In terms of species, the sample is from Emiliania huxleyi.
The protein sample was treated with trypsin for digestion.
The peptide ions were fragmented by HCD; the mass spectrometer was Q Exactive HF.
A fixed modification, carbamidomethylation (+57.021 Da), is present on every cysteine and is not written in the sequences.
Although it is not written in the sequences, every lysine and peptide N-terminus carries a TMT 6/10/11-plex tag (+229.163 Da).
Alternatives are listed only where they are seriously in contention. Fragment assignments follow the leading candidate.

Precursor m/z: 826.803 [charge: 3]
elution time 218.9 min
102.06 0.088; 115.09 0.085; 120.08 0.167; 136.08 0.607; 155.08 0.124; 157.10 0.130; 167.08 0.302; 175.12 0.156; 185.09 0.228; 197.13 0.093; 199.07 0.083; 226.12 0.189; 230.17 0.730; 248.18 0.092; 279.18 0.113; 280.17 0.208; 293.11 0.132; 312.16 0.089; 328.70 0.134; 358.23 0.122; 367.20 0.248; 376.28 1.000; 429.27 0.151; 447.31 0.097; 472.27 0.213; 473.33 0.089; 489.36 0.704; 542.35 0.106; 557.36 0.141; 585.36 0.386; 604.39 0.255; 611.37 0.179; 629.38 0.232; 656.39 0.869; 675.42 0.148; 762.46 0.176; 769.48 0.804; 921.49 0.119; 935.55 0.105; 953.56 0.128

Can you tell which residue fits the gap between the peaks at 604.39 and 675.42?
The separation is 71.03, consistent with alanine (A) at residue mass 71.04.

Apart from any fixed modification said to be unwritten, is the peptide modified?
No reportable modification.

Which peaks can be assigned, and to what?
* 376.28 = y1+ +K
* 489.36 = y2+ +L
* 604.39 = y3+ +D
* 675.42 = y4+ +A
* 762.46 = y5+ +S
* 358.23 = b1+ +Q
* 472.27 = b2+ +N
* 585.36 = b3+ +I
* 656.39 = b4+ +A
* 769.48 = b5+ +L
* 953.56 = b7+ +PS
* 935.55 = b7-H2O+
* 557.36 = a3+
* 157.10 = PS-CO internal
* 167.08 = PS-H2O internal
* 185.09 = PS internal
* 102.06 = Imm-E
* 136.08 = Imm-Y
* 230.17 = intact tag

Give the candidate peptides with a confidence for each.
#1 QNIALPSISELGTYSADLK, 0.99

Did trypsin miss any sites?
No, none.

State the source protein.
50S ribosomal protein L9, chloroplastic (EHUX00137_LOCUS48276, A0A7S3U2Z3), residues 182 to 200 (not unique: other genes encoding it, 1).